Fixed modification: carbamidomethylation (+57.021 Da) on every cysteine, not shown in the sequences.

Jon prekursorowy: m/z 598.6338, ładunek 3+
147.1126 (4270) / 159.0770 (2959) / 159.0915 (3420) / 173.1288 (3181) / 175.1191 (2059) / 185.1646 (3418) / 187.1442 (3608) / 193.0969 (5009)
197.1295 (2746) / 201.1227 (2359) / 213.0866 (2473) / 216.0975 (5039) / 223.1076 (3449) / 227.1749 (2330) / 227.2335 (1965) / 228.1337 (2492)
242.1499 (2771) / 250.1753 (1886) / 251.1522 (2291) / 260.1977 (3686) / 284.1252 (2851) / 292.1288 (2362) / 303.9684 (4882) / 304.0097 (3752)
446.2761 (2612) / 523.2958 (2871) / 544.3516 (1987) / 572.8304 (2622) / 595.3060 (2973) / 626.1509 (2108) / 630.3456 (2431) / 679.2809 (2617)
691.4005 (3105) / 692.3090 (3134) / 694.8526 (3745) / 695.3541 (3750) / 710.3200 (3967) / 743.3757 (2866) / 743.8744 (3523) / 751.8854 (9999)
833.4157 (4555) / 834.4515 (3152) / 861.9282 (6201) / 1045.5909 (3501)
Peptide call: AGYNEDVGDKWIWLK
Estimated probability: 0.99
Modified residues: none | Intensity explained: 37% | Protein match: NADH dehydrogenase [ubiquinone] 1 alpha subcomplex subunit 10, mitochondrial (NDUFA10, P34942) | Residues: 329-343 | Taxon: Bos taurus | Measured neutral mass: 1792.880 Da | Order taken from the database: N4-E5, G8-I12
Labelled peaks:
147.1126 (4270) "y(1)+" / 159.0770 (2959) "?" / 159.0915 (3420) "imm W" / 173.1288 (3181) "?" / 175.1191 (2059) "?" / 185.1646 (3418) "?" / 187.1442 (3608) "?" / 193.0969 (5009) "?"
197.1295 (2746) "?" / 201.1227 (2359) "?" / 213.0866 (2473) "?" / 216.0975 (5039) "?" / 223.1076 (3449) "?" / 227.1749 (2330) "?" / 227.2335 (1965) "?" / 228.1337 (2492) "?"
242.1499 (2771) "?" / 250.1753 (1886) "?" / 251.1522 (2291) "?" / 260.1977 (3686) "y(2)+" / 284.1252 (2851) "?" / 292.1288 (2362) "b(3)+" / 303.9684 (4882) "?" / 304.0097 (3752) "?"
446.2761 (2612) "y(3)+" / 523.2958 (2871) "y(8)++" / 544.3516 (1987) "?" / 572.8304 (2622) "y(9)++" / 595.3060 (2973) "?" / 626.1509 (2108) "?" / 630.3456 (2431) "y(10)++" / 679.2809 (2617) "?"
691.4005 (3105) "?" / 692.3090 (3134) "?" / 694.8526 (3745) "?" / 695.3541 (3750) "?" / 710.3200 (3967) "?" / 743.3757 (2866) "y(12)-NH3++" / 743.8744 (3523) "y(12)-NH3++ iso1" / 751.8854 (9999) "y(12)++"
833.4157 (4555) "y(13)++" / 834.4515 (3152) "?" / 861.9282 (6201) "y(14)++" / 1045.5909 (3501) "y(8)+"

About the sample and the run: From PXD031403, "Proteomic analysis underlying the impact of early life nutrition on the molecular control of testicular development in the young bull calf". The sample originates from Bos taurus. Conditions of this sample: material: testes parenchyma. enzyme=trypsin. Measured on Q Exactive (HCD).